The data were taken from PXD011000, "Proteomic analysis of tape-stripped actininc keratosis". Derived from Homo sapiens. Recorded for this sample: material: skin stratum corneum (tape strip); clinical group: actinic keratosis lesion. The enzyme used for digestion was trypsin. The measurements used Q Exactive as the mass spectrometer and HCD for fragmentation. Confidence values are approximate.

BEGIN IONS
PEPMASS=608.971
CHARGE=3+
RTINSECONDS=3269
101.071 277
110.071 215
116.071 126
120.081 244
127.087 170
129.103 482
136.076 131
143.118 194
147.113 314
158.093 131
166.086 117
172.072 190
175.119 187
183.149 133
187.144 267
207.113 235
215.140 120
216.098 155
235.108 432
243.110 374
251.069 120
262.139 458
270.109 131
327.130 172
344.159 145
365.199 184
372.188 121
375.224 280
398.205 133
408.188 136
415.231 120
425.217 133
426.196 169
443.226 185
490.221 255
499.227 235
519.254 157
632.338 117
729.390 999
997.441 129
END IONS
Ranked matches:
- SRH(cam)ENTSQVPLQESR (20%)
- (cam)-SRHENTSQVPLQESR (5%)
These differ only in where the modification sits.
Neutral mass: 1823.891 Da
Ions assigned (top candidate): 101.07 Imm-Q | 110.07 Imm-H | 158.09 y1-NH3 | 175.12 y1 | 365.20 y6²⁺ | 426.20 b7-H2O²⁺ | 490.22 b8-H2O²⁺ | 499.23 b8²⁺ | 519.25 y4 | 632.34 y5 | 729.39 y6 | 997.44 b8